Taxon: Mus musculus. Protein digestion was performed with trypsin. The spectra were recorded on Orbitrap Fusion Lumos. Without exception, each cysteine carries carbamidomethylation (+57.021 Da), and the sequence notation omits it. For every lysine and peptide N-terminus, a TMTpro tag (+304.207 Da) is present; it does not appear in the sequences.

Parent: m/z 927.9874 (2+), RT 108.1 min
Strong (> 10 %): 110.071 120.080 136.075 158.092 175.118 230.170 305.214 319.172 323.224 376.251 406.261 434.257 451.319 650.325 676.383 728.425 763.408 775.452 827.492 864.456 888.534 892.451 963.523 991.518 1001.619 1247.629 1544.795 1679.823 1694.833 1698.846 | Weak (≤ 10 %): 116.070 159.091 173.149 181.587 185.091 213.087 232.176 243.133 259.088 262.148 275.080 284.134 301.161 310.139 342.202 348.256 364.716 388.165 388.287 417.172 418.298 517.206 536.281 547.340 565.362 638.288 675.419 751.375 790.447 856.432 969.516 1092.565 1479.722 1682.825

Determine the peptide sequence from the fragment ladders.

A precursor at m/z 927.9874 with charge 2+ means a neutral mass of 1853.960 Da.

The y ladder begins at 19.018 (water plus a proton) and is read from the C-terminus:
y1 175.118: +156.100 = R
y2 262.148: +87.030 = S
y3 319.172: +57.024 = G
y 638.288: +319.116 = an unassigned stretch
y 751.375: +113.087 = L/I
y 864.456: +113.081 = L/I
y 963.523: +99.067 = V
y 1092.565: +129.042 = E
y 1479.722: +387.157 = an unassigned stretch
Beyond the last y ion, up to the whole peptide (MH+): 375.25 = A with the terminal +304.21

b series, read from the N-terminus, beginning at a proton (1.007):
b1 376.251: +375.244 = A with the terminal +304.21
b2 536.281: +160.030 = C(+57.02)
b3 650.325: +114.044 = N
b4 763.408: +113.083 = L/I
b5 892.451: +129.043 = E
b6 991.518: +99.067 = V

Together the steps give ACNLEVLL[319.116 Da]GSR, with each open stretch written as its mass. Read L as L or I.

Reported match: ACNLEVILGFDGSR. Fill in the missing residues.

319.116: GFD, 319.117 by calculation
Peptide mass: 1853.963 Da (calculated).

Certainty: 99%
Explained peaks: 120.080 immonium F, 158.092 y1-NH3, 175.118 y1, 262.148 y2, 301.161 y3-H2O, 305.214 whole tag, 319.172 y3, 342.202 int LEV, 348.256 a1, 376.251 b1, 388.165 int CNL, 417.172 y4-NH3, 517.206 int CNLE, 536.281 b2, 638.288 y6, 650.325 b3, 751.375 y7, 763.408 b4, 864.456 y8, 892.451 b5, 963.523 y9, 991.518 b6, 1092.565 y10, 1479.722 y13